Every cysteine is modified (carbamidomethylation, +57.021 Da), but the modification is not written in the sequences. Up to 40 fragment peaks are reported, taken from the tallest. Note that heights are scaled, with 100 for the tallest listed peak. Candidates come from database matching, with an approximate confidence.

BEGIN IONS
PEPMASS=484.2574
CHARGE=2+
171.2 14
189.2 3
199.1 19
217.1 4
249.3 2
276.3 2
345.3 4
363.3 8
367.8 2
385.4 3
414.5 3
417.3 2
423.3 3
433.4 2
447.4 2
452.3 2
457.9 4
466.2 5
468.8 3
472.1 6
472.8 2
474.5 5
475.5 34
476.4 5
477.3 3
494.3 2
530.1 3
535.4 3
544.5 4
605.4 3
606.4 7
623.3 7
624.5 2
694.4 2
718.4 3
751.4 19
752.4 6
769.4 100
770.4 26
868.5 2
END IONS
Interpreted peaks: 606.4 -> y6 | 769.4 -> y7 | 385.4 -> y7^2 | 868.5 -> y8 | 199.1 -> b2 | 751.4 -> y7-18 | 171.2 -> a2 | 623.3 -> a6 | 475.5 -> p-18^2 | 770.4 -> y7 M+1
Rank 1: VVYDSSIGK - 0.95
Modified residues: none; Chemical formula: C43H70N10O15; Precursor mass error: -2.0 ppm; Bonds covered: 3 of 8; Order not shown by the fragments: D4-K9

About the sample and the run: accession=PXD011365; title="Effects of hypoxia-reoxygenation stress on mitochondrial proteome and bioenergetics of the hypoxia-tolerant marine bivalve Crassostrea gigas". Sampled organism(s): Magallana gigas. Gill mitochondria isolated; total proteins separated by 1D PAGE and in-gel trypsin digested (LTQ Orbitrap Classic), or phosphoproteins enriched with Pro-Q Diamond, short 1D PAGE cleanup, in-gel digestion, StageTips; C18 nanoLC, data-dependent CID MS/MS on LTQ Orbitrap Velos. The sample: material: gill mitochondria; extract: phosphoprotein-enriched mitochondrial proteins. Cleavage enzyme: trypsin. Fragment tolerance: 0.5 m/z.